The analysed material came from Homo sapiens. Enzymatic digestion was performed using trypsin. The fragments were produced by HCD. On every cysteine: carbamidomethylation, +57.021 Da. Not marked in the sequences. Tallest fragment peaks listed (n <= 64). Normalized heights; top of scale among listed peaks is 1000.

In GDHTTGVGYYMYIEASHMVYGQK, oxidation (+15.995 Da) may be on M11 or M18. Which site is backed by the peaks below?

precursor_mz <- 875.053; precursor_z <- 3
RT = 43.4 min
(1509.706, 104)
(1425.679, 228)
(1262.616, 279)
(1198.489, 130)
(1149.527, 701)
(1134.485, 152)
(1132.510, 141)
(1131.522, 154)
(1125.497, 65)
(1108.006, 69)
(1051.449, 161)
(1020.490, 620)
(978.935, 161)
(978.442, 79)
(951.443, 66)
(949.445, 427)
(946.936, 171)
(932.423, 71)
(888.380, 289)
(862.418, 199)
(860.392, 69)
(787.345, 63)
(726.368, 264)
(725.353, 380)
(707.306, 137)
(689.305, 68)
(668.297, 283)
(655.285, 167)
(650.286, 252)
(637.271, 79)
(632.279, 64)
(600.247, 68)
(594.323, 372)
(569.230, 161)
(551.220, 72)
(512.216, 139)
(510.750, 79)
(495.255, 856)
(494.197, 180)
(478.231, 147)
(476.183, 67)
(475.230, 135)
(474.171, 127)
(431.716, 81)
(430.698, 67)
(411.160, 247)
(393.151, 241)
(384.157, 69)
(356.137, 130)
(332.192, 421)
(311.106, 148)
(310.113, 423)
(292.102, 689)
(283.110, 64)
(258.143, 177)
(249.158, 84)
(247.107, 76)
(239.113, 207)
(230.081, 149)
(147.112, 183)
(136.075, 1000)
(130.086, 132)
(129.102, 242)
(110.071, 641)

The assignment to M11 agrees with y8 at 949.445, y9 at 1020.490 and y10 at 1149.527, while the assignment to M18 does not. The site is M11, and the peptide is written GDHTTGVGYYM[+15.9949]YIEASHMVYGQK.

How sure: very high
Peak identities:
110.071 → imm H
129.102 → y1-H2O
130.086 → y1-NH3
136.075 → imm Y
147.112 → y1
239.113 → int(HT)
258.143 → y2-NH3
283.110 → int(YM[+15.9949]-CO)
292.102 → b3-H2O
310.113 → b3
311.106 → int(YM[+15.9949])
332.192 → y3
356.137 → int(SHM)
384.157 → int(GYY)
393.151 → b4-H2O
411.160 → b4
431.716 → y7^2
474.171 → int(YYM[+15.9949])
475.230 → y8^2
478.231 → y4-NH3
494.197 → b5-H2O
495.255 → y4
510.750 → y9^2
512.216 → b5
551.220 → b6-H2O
569.230 → b6
594.323 → y5
650.286 → b7-H2O
668.297 → b7
707.306 → b8-H2O
725.353 → y6
860.392 → a9
862.418 → y7
888.380 → b9
932.423 → y8-NH3
949.445 → y8
978.442 → y16^2
1020.490 → y9
1051.449 → b10
1131.522 → y10-H2O
1132.510 → y10-NH3
1134.485 → b11-CH4SO
1149.527 → y10
1198.489 → b11
1262.616 → y11
1425.679 → y12